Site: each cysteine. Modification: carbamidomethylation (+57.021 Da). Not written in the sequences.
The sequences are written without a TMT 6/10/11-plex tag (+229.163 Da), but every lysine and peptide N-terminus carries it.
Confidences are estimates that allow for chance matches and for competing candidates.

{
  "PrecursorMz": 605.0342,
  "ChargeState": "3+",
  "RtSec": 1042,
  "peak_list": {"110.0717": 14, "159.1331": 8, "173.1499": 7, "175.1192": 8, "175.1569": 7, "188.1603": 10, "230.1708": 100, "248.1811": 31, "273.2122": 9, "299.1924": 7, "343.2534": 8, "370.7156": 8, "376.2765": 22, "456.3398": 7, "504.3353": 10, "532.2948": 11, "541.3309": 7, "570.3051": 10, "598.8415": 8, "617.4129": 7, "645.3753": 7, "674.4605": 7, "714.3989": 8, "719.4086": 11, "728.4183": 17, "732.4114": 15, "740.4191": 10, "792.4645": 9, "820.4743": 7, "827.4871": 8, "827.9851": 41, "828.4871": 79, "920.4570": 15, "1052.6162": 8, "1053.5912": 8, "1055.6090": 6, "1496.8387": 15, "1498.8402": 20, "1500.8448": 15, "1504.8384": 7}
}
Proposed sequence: SYLMN[Deamidated]KLAGK (40%)
Neutral mass: 1812.081 Da
Identified fragments: 230.1708 [cleaved tag] | 376.2765 [y1] | 504.3353 [y3] | 598.8415 [b6^2] | 617.4129 [y4] | 719.4086 [b9^2]

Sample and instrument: Source species: Homo sapiens. For digestion, trypsin was used. Instrument used: Q Exactive. Fragmentation used: HCD.